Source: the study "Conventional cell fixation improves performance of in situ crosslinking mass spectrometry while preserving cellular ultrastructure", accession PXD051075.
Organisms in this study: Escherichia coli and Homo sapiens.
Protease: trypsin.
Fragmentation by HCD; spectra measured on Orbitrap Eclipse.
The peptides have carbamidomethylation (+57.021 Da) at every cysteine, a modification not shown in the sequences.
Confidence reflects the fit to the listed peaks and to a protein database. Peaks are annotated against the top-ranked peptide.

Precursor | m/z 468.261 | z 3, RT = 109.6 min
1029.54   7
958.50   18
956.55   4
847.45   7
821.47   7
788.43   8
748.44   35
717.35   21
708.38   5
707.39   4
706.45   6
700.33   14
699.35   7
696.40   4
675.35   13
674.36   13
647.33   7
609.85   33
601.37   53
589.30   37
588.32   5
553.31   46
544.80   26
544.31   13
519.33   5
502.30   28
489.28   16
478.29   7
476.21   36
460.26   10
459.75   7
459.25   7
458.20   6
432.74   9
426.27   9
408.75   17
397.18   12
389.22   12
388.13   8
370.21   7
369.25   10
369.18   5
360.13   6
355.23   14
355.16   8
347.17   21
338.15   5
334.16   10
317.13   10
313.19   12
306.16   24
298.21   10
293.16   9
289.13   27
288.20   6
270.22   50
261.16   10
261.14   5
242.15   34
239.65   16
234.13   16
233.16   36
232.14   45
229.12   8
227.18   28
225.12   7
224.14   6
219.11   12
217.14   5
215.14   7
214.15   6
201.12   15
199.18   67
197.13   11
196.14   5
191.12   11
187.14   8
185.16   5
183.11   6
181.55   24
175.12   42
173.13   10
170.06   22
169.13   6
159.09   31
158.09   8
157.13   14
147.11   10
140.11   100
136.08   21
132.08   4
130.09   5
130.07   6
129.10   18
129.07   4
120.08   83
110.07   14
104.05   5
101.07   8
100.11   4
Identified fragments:
Imm-F 120.08
a2 199.18
y2 232.14
y1 175.12
y5 589.30
y4 476.21
b2 227.18
b5 502.30
y6 717.35
y3 347.17
y8 958.50
y6-NH3 700.33
internal-AGK(prop) 313.19
internal-IFAG 389.22
internal-FAGK(prop) 460.26
internal-K(prop)QL 426.27
Imm-Q 101.07
y1-NH3 158.09
y9 1029.54
internal-GK(prop)Q 370.21
y6-H2O 699.35
y4-H2O 458.20
Leading candidate: LIFAGK(prop)QLEDGR
Confidence in the match: fairly high, 90%
Lower-ranked matches: none in contention
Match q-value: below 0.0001; Measured neutral mass: 1401.761 Da